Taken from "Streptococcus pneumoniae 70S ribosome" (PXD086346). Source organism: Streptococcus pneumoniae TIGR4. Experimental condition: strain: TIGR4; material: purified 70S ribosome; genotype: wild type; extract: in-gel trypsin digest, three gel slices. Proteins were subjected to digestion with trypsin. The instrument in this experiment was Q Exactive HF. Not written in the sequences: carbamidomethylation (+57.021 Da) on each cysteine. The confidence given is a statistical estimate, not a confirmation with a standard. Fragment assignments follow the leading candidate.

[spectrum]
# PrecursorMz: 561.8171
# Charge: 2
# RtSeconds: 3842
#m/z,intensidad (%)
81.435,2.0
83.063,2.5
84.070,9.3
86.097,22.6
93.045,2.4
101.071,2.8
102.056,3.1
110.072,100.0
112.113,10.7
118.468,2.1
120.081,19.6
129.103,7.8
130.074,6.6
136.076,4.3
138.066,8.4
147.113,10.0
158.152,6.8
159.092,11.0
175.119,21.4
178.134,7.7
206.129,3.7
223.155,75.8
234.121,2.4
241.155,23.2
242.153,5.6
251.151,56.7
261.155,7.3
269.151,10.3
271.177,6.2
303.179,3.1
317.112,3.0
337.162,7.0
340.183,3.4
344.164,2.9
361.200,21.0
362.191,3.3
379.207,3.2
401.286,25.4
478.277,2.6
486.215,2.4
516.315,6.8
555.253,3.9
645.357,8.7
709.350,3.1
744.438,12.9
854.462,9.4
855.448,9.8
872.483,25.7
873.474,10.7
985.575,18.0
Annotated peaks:
  175.119 y1 +R
  401.286 y3 +LL
  516.315 y4 +D
  645.357 y5 +E
  872.483 y7 +QV
  985.575 y8 +L
  251.151 b2 +HL
  379.207 b3 +Q
  478.277 b4 +V
  271.177 y2-NH3
  854.462 y7-H2O
  855.448 y7-NH3
  361.200 b3-H2O
  223.155 a2
  86.097 immonium L/I
  101.071 immonium Q
  102.056 immonium E
  110.072 immonium H
Match: HLQVEDLLR
Estimated confidence: 0.99
Modifications: none | Formula: C49H83N15O15 | Monoisotopic mass: 1121.6193 Da | Error: +0.3 ppm | Intensity explained: 66% | Backbone bonds with an ion: 7 of 8 | Measured neutral mass: 1121.620 Da